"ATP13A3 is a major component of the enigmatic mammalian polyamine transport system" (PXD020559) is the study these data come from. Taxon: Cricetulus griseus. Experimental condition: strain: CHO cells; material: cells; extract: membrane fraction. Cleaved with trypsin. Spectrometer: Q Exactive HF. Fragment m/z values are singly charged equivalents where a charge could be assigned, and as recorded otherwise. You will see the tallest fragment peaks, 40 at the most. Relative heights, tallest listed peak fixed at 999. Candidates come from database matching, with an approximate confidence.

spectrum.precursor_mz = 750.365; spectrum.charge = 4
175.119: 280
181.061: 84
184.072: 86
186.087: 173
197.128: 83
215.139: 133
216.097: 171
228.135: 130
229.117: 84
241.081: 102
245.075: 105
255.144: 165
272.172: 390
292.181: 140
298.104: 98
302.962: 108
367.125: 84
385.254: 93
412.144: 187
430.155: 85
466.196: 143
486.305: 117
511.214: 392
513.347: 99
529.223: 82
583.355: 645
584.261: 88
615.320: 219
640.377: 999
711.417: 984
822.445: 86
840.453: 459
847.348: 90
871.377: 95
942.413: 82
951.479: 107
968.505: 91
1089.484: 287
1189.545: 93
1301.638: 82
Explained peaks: y(1) at 175.12, internal-AN at 186.09, internal-TL-H2O at 197.13, internal-TL at 215.14, internal-SQ at 216.10, internal-LN at 228.14, internal-EV at 229.12, b(2) at 245.08, y(2)-NH3 at 255.14, y(2) at 272.17, y(5)^2+ at 292.18, b(3)-H2O at 298.10, y(3) at 385.25, b(4)-H2O at 412.14, b(4) at 430.16, y(4) at 486.31, b(5)-H2O at 511.21, b(5) at 529.22, y(5) at 583.36, y(6) at 640.38, y(7) at 711.42, y(8)-H2O at 822.45, y(8) at 840.45, y(9)-NH3 at 951.48, y(9) at 968.51
Plausible peptides:
  EDANVFASAMMHALEVLNSQEAGPTLPR [fairly confident, 90%]
Calculated mass: 2997.4324 Da
Explained intensity: 78%
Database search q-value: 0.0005
Order taken from the database: E1-D2, A3-N4, F6-S19